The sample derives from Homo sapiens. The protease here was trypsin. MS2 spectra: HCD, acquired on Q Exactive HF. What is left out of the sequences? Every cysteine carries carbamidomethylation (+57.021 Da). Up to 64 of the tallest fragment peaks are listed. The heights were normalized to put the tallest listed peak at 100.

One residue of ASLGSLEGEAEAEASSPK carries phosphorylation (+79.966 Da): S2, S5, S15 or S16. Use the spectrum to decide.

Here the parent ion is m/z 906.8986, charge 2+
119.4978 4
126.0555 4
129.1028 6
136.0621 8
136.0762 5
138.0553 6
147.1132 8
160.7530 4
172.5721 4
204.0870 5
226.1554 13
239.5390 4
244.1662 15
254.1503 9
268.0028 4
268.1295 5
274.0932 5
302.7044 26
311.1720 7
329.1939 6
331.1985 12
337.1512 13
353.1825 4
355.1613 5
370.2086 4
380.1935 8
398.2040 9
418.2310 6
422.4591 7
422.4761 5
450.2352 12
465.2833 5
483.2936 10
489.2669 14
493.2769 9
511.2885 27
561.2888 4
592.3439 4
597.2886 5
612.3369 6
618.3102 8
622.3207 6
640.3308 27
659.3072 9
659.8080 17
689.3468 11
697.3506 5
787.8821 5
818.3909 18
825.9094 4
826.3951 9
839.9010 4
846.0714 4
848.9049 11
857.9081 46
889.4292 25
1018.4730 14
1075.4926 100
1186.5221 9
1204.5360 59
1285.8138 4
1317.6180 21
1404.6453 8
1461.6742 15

A modification at S2 accounts for y_16(2+) at 787.8821, y_14 at 1404.6453 and y_15 at 1461.6742, whereas one at S5 does not. The modification must be on S2, not on S15, to fit y_9 at 889.4292, y_11 at 1075.4926 and y_12 at 1204.5360. The fragment evidence, y_9 at 889.4292, y_11 at 1075.4926 and y_12 at 1204.5360, agrees with S2 but not with S16. Modified at S2: AS[+79.9663]LGSLEGEAEAEASSPK.

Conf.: firm
Annotated peaks: y_1 147.11; y_2 244.17; y_3 331.20; y_4 418.23; y_5 489.27; y_6 618.31; y_7 689.35; y_8 818.39; y_9 889.43; y_10 1018.47; y_11 1075.49; y_12 1204.54; y_13 1317.62; y_13(2+) 659.31; y_14 1404.65; y_15 1461.67; y_16(2+) 787.88; y_1-H2O 129.10; y_2-H2O 226.16; y_12-H2O 1186.52; b_3-H3PO4 254.15; b_4-H3PO4 311.17; b_5-H3PO4 398.20; b_6-H3PO4 511.29; b_7-H3PO4 640.33; b_8-H3PO4 697.35; b_9-H3PO4 826.40; parent-H3PO4(2+) 857.91